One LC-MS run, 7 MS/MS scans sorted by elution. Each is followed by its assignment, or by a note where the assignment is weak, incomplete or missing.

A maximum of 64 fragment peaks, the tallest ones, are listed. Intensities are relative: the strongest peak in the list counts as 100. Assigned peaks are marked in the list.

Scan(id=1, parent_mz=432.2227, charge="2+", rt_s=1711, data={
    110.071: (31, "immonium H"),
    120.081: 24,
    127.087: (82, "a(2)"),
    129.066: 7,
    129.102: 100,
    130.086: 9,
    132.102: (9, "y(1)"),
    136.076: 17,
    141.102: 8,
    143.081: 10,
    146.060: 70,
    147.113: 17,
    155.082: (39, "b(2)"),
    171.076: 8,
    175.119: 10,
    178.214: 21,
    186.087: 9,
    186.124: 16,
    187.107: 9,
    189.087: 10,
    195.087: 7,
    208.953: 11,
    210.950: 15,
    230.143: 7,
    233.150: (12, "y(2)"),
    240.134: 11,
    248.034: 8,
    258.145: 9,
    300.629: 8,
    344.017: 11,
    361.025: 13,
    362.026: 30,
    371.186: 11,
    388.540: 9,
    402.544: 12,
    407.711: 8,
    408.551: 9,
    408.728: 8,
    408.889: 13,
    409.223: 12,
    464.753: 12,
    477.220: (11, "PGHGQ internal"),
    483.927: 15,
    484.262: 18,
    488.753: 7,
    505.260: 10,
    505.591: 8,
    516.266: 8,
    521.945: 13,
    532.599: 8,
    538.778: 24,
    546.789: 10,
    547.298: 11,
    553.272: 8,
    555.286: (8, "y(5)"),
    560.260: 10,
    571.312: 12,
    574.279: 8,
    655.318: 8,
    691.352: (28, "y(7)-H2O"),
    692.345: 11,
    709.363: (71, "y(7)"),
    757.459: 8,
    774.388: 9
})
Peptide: GPPGHGQTL
Est. probability: 0.25
Alternative assignments: something else (confidence 0.75)

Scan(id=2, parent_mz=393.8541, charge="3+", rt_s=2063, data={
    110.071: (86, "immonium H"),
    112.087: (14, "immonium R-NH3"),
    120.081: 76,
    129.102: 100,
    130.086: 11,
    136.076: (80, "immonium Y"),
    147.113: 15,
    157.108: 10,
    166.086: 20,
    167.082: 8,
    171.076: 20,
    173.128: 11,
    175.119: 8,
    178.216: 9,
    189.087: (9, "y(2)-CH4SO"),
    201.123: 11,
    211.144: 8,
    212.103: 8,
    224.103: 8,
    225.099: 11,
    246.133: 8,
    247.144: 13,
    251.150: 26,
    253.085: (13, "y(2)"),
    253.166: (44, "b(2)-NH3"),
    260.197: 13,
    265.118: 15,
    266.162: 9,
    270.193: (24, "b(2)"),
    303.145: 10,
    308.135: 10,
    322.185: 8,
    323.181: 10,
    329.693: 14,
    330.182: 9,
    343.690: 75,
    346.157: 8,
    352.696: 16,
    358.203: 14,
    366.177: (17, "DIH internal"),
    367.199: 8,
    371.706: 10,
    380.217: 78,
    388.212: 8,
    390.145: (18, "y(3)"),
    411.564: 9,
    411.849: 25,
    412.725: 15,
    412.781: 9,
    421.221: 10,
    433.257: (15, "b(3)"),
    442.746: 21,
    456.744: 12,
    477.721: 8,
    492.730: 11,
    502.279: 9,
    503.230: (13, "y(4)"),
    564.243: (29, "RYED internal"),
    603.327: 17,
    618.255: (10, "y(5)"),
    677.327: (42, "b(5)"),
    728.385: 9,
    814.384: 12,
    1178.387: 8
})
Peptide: IRYEDIHSM(ox)
Est. probability: 0.99

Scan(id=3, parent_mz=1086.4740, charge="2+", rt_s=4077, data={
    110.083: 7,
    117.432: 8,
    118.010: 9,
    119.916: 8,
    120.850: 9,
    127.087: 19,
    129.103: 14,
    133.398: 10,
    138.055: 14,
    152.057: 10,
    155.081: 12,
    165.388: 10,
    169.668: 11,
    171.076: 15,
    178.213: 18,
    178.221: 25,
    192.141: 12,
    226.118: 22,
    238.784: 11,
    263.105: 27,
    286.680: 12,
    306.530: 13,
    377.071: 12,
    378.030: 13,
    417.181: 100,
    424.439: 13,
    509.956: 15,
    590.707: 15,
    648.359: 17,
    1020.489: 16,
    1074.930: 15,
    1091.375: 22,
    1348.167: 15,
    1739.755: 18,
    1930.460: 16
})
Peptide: unidentified

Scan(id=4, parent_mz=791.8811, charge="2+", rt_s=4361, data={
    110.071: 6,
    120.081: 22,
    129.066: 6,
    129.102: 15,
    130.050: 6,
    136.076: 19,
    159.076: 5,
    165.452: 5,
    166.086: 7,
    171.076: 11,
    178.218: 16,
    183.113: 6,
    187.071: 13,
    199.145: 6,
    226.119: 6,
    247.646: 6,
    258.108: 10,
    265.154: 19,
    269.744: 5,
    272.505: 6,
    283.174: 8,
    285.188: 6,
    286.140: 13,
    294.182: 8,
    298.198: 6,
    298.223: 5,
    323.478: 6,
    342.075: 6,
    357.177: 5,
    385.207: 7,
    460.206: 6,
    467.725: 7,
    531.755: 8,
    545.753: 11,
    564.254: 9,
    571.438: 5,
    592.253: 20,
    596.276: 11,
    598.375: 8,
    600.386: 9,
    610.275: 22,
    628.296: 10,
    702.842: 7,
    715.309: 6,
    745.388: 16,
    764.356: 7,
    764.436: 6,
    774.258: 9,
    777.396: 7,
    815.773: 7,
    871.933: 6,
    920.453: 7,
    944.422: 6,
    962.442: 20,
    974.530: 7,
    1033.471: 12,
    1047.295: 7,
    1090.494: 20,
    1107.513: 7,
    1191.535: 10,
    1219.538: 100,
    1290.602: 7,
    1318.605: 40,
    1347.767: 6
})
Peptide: no reliable match

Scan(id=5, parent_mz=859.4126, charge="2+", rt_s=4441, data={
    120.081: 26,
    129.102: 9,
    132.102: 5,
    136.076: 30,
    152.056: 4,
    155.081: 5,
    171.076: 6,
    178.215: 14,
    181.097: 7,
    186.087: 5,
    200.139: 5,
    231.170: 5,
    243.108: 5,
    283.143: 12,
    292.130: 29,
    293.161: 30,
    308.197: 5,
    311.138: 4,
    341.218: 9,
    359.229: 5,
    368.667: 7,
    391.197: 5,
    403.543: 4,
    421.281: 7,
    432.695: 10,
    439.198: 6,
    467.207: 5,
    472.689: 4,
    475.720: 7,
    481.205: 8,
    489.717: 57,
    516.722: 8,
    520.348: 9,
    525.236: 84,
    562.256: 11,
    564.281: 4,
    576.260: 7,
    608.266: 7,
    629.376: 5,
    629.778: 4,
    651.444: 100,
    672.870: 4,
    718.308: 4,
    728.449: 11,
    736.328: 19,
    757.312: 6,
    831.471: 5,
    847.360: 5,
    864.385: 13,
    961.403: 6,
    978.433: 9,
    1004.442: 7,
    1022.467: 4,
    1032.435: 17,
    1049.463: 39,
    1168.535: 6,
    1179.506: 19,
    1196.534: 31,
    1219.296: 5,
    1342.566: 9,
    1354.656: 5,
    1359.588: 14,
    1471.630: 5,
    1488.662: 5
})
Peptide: unidentified

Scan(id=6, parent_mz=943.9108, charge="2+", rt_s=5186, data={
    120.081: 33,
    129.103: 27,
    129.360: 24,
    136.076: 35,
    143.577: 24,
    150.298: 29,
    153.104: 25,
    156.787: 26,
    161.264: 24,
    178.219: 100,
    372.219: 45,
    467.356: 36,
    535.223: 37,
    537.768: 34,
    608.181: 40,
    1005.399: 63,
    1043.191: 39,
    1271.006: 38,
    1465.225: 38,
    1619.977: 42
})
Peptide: none found

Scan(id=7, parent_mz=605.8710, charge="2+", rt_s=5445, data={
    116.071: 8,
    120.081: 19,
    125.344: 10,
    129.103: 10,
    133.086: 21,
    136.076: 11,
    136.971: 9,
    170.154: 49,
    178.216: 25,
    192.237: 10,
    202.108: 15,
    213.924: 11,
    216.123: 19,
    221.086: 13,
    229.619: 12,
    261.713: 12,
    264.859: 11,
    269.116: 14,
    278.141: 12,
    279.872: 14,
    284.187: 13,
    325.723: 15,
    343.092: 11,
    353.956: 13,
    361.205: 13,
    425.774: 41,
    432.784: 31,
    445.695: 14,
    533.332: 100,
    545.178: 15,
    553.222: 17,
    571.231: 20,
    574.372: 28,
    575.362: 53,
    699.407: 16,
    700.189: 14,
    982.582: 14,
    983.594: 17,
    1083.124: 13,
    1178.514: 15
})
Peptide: none found

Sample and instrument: The specimen is from Homo sapiens. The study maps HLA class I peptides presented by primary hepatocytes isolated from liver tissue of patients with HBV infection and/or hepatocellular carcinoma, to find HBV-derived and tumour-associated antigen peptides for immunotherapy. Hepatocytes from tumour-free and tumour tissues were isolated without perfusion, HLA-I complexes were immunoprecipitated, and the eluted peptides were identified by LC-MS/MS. The sample: extract: HLA-I bound peptides (immunoprecipitation). There was no protease digestion in this experiment. Spectra were acquired by HCD fragmentation; the instrument was Orbitrap Fusion Lumos.